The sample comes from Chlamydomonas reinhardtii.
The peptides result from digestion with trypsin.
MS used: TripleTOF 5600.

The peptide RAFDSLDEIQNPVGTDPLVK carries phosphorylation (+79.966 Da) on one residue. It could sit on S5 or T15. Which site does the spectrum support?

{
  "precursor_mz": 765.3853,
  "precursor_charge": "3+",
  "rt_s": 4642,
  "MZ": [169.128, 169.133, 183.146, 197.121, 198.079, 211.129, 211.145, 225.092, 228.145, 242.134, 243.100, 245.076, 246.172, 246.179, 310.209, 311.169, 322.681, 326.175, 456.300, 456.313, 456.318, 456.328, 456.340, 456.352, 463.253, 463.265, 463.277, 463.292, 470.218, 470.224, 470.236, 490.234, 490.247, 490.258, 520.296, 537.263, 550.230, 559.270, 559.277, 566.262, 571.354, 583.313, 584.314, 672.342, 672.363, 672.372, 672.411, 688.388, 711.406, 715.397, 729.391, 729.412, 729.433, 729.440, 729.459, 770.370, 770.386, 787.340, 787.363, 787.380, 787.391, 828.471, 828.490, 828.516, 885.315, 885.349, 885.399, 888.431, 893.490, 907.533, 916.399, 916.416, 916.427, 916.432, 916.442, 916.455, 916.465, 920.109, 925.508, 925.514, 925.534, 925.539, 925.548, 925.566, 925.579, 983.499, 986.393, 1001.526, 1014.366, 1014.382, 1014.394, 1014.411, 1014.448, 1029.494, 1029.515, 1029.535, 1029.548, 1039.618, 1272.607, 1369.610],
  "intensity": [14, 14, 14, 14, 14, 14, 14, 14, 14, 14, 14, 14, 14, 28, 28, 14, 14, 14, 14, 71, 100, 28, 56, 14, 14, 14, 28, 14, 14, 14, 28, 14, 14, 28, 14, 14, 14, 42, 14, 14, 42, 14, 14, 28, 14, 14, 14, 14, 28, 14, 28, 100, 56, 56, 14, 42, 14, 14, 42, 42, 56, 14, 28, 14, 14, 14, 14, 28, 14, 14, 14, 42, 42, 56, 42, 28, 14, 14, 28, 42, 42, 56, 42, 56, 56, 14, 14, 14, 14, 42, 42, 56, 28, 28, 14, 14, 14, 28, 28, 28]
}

Modification at S5 explains y7+ at 729.412, y9+ at 925.534 and b8+ at 1014.394; modification at T15 does not. The modification is placed on S5, which gives RAFDS[Phospho]LDEIQNPVGTDPLVK.

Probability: 0.99
Peak identities:
- 228.15: b2+
- 246.18: y2+
- 311.17: internal-NPV
- 456.32: y4+
- 463.28: y9++
- 470.22: internal-PVGTD
- 490.25: b4+
- 520.30: y10++
- 559.27: b5-H3PO4+
- 571.35: y5+
- 584.31: y11++
- 672.34: b6-H3PO4+
- 711.41: y7-H2O+
- 729.41: y7+
- 787.38: b7-H3PO4+
- 828.49: y8+
- 885.35: b7+
- 907.53: y9-H2O+
- 916.42: b8-H3PO4+
- 925.53: y9+
- 986.39: a8+
- 1014.39: b8+
- 1029.49: b9-H3PO4+